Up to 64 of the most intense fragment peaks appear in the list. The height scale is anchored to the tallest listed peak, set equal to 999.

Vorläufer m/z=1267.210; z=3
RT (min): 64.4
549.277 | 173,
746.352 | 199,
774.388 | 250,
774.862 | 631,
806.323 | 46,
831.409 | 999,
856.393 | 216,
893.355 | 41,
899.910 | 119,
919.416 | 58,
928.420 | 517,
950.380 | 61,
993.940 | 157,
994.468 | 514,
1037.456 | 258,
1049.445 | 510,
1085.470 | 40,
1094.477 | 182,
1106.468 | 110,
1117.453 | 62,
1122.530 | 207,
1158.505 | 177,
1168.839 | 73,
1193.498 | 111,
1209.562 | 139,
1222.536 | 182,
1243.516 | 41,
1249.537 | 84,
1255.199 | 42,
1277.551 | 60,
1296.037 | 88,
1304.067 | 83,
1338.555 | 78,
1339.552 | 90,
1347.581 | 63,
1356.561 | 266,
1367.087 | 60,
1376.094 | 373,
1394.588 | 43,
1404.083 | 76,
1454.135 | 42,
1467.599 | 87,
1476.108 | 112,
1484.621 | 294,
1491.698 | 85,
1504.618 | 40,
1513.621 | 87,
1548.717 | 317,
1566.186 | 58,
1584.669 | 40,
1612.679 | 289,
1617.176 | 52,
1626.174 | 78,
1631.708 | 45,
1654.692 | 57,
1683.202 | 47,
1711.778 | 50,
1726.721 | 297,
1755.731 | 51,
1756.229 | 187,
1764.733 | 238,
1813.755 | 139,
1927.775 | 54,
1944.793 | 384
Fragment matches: 549.28 [y5], 774.39 [y7 +PQ], 831.41 [y8 +G], 994.47 [y9 +Y], 1122.53 [y10 +Q], 1209.56 [y11 +S], 1491.70 [y14 +PQG], 746.35 [y14^2], 1548.72 [y15 +G], 774.86 [y15^2], 1711.78 [y16 +Y], 856.39 [y16^2], 899.91 [y17^2 +S], 928.42 [y18^2 +G], 993.94 [y19^2 +M], 1037.46 [y20^2 +S], 1094.48 [y21^2 +N], 1158.51 [y22^2 +Q], 1222.54 [y23^2 +Q], 1304.07 [y24^2 +Y], 1347.58 [y25^2 +S], 1376.09 [y26^2 +G], 1454.14 [y28^2 +GV], 1566.19 [y30^2 +HS], 1631.71 [y31^2 +M], 1168.84 [y34^3 +GGQ], 806.32 [b8], 893.36 [b9 +S], 950.38 [b10 +G], 1049.45 [b11 +V], 1106.47 [b12 +G], 1193.50 [b13 +S], 1356.56 [b14 +Y], 1484.62 [b15 +Q], 1612.68 [b16 +Q], 1726.72 [b17 +N], 1813.76 [b18 +S], 1944.79 [b19 +M], 1296.04 [b26^2], 1339.55 [b27^2 +S], 1513.62 [b30^2 +QYG], 1626.17 [b32^2 +PQ], 1654.69 [b33^2 +G], 1683.20 [b34^2 +G], 1764.73 [b35^2 +Y], 919.42 [y18-H2O^2], 1085.47 [y21-H2O^2], 1367.09 [y26-H2O^2], 1338.56 [b14-H2O], 1467.60 [b15-NH3], 1927.78 [b19-NH3], 1117.45 [b22-H2O^2], 1394.59 [b28-H2O^2], 1476.11 [b29-H2O^2], 1504.62 [b30-H2O^2], 1617.18 [b32-H2O^2], 1755.73 [b35-H2O^2], 1756.23 [b35-NH3^2]
Possible identities:
1) (-17.03)-QPSGGQMHSGVGSYQQNSMGSYGPQGSQYGPQGGYPR	almost certain
Modifications: cyclisation to pyroglutamate on the N-terminus; Chemical formula: C160H231N49O56S2; Theoretical neutral mass: 3798.6176 Da; Explained intensity: 97%; Bond coverage: 28 of 36; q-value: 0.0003; From protein: AT-rich interactive domain-containing protein 1A (Arid1a, A2BH40); Observed mass: 3798.608 Da; Order taken from the database: Q1-S3, G4-Q6, P24-G26, P31-Q32, P36-R37

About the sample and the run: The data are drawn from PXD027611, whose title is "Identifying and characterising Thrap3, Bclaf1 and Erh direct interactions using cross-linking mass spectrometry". Origin (species): Mus musculus. Recorded for this sample: strain: mouse embryonic stem cells; material: nuclear extract; treatment: DSSO cross-linking; extract: anti-ARID1A immunoprecipitation, high-pH reversed-phase fractionated. Proteolytic enzyme: trypsin. For these measurements the instrument was Orbitrap Fusion Lumos and fragmentation was done by CID.